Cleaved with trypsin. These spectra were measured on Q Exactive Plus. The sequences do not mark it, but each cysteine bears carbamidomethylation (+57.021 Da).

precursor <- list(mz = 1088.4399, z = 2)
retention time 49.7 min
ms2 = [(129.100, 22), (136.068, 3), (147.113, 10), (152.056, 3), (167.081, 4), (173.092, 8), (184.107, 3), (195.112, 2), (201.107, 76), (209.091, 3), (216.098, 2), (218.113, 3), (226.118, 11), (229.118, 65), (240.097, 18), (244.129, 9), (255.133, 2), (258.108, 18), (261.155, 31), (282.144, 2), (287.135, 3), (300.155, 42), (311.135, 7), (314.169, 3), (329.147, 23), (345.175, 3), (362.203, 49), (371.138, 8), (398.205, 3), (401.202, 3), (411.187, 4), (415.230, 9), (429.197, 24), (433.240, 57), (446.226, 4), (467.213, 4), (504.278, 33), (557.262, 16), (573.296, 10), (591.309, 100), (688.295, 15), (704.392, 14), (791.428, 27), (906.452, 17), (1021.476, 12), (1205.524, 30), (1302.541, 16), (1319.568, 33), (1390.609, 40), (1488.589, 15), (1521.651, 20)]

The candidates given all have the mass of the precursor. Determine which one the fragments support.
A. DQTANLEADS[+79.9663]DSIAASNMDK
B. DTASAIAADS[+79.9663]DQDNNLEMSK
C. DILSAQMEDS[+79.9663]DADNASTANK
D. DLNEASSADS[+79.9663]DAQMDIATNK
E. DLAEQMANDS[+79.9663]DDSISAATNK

Choose E, DLAEQMANDS[+79.9663]DDSISAATNK.

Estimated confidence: 0.99
Annotated peaks: 129.100 [y1-H2O], 147.113 [y1], 173.092 [AT internal], 216.098 [TN internal], 229.118 [b2], 240.097 [EQ-H2O internal], 244.129 [y2-NH3], 258.108 [EQ internal], 261.155 [y2], 282.144 [b3-H2O], 287.135 [ATN internal], 300.155 [b3], 311.135 [AEQ-H2O internal], 314.169 [LAE internal], 329.147 [AEQ internal], 345.175 [y3-NH3], 362.203 [y3], 401.202 [a4], 411.187 [b4-H2O], 415.230 [y4-H2O], 429.197 [b4], 433.240 [y4], 504.278 [y5], 557.262 [b5], 573.296 [y6-H2O], 591.309 [y6], 688.295 [b6], 704.392 [y7], 791.428 [y8], 906.452 [y9], 1021.476 [y10], 1205.524 [y12-H3PO4], 1319.568 [y13-H3PO4], 1390.609 [y14-H3PO4], 1488.589 [y14], 1521.651 [y15-H3PO4]